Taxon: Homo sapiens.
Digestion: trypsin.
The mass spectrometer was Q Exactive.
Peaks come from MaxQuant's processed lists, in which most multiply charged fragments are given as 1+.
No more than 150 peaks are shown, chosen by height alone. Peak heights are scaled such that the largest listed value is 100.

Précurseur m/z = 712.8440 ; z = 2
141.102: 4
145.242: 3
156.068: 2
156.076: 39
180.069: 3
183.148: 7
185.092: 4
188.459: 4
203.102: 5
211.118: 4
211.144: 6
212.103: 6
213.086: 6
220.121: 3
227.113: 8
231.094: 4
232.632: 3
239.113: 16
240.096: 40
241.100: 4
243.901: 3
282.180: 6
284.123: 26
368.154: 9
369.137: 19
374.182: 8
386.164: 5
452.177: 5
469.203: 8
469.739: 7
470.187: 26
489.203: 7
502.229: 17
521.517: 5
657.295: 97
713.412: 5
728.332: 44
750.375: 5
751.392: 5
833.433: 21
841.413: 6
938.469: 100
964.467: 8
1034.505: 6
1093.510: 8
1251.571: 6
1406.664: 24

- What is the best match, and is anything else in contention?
  #1 QQETPLAPADFAH | 0.99

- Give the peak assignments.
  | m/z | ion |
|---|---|
| 156.076 | y1 |
| 183.148 | int. PL-CO |
| 211.144 | int. PL |
| 227.113 | y2 |
| 239.113 | b2-H2O |
| 240.096 | b2-NH3 |
| 241.100 | b2-NH3 M+1 |
| 282.180 | int. PLA |
| 284.123 | int. PAD |
| 368.154 | b3-H2O |
| 369.137 | b3-NH3 |
| 374.182 | y3 |
| 386.164 | b3 |
| 469.203 | b4-H2O |
| 469.739 | y9++ |
| 470.187 | b4-NH3 |
| 489.203 | y4 |
| 502.229 | int. PADFA |
| 657.295 | y6 |
| 728.332 | y7 |
| 750.375 | b7-H2O |
| 841.413 | y8 |
| 938.469 | y9 |
| 1251.571 | b12-H2O |

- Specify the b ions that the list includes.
  b3.

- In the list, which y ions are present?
  y1, y2, y3, y4, y6, y7, y8 and y9.

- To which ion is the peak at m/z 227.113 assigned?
  The peak at m/z 227.113 comes from y2, that is, the last 2 residues (AH), charge 1+.